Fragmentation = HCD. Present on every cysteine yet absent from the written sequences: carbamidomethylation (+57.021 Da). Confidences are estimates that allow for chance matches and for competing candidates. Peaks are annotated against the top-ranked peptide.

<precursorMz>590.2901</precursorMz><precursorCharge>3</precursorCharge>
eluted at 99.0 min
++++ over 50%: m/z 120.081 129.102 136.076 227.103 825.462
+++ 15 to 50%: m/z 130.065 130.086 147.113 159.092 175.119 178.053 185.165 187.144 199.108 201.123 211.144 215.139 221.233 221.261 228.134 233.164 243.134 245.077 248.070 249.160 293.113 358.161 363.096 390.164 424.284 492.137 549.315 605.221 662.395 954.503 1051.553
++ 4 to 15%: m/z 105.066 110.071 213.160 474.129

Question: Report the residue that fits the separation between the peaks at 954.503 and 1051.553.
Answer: The spacing of 97.050 matches proline (P), whose residue mass is 97.053.

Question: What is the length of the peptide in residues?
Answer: 14 residues in total.

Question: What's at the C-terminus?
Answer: R, that is, arginine.

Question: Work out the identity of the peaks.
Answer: 175.12 is y1 +R, 549.32 is y4 +NFI, 662.40 is y5 +L, 825.46 is y6 +Y, 954.50 is y7 +E, 1051.55 is y8 +P, 248.07 is b2 +SC, 363.10 is b3 +D, 492.14 is b4 +E, 605.22 is b5 +L, 474.13 is b4-H2O, 199.11 is internal-PE-CO, 211.14 is internal-IP, 215.14 is internal-EL-CO, 227.10 is internal-PE, 228.13 is internal-LN, 243.13 is internal-EL, 245.08 is internal-DE, 293.11 is internal-EY, 358.16 is internal-DEL, 390.16 is internal-PEY, 120.08 is imm. F, 136.08 is imm. Y

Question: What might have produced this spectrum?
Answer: SCDELIPEYLNFIR
Est. probability: 99%
Runners-up: none

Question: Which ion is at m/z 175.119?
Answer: Ion y1 is the peak at m/z 175.119: the last residue (R), charge 1+.

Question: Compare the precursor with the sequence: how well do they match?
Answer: theoretical_mz=590.2907; error=-1.0 ppm.